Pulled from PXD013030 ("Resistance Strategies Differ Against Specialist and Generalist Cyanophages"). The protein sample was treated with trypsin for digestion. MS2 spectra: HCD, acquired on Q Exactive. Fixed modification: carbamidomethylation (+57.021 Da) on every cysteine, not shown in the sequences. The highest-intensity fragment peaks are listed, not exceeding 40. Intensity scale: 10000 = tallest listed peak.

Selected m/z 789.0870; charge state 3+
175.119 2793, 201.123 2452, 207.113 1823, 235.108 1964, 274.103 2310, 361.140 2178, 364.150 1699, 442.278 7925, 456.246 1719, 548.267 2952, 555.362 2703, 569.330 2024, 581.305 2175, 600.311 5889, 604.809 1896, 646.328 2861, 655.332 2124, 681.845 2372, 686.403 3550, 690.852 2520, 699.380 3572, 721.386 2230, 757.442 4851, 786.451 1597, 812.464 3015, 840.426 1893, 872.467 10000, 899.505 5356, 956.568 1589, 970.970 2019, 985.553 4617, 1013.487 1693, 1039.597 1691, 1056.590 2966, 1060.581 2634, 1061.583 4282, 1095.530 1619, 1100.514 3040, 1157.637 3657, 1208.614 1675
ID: KSVHEPMQTGITAIDAMIPIGR
Match probability: 0.99
Intensity explained: 54%
Observed mass: 2364.239 Da
Order not shown by the fragments: K1-E5, P6-G10, P19-G21
Assignments:
872.47,y8
442.28,y4
757.44,y7
985.55,y9
1157.64,y11
686.40,y6
1056.59,y10
548.27,b10++
646.33,b12-H2O++
175.12,y1
555.36,y5
690.85,b13++
681.85,b13-H2O++
581.31,b5
655.33,b12++
604.81,b11++
840.43,b16++
1208.61,b11
1095.53,b10